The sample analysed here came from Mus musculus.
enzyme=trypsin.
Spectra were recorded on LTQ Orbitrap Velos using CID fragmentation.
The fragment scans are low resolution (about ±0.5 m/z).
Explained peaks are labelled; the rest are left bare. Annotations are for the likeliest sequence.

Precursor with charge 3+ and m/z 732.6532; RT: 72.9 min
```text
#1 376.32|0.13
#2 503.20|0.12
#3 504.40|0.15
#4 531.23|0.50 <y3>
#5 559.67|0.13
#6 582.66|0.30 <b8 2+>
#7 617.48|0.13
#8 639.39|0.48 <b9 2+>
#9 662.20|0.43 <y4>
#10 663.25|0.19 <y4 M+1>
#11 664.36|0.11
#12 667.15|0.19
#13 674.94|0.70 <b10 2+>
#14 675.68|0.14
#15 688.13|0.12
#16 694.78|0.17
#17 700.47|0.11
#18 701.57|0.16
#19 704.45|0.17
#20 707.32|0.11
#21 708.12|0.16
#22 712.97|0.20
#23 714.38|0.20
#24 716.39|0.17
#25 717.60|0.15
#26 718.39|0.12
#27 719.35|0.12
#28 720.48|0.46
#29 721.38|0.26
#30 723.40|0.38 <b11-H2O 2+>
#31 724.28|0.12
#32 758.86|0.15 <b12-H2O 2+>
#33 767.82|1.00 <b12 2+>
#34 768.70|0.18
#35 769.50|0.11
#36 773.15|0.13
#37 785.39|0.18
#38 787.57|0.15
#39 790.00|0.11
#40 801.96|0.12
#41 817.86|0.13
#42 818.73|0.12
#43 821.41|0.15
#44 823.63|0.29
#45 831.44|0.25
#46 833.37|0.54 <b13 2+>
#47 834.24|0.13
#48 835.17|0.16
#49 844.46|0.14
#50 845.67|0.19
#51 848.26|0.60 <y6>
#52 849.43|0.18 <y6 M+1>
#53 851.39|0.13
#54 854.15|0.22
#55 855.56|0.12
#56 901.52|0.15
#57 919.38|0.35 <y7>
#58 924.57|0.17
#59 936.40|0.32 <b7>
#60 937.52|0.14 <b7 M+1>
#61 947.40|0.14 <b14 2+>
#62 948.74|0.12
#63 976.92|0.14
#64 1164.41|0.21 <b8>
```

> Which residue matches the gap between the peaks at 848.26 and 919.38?
Delta = 71.12; match: alanine (A) (residue mass 71.04).

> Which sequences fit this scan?
[+229.1629]-TGSNMSEC[+125.0477]LADAMC[+125.0477]QR 99%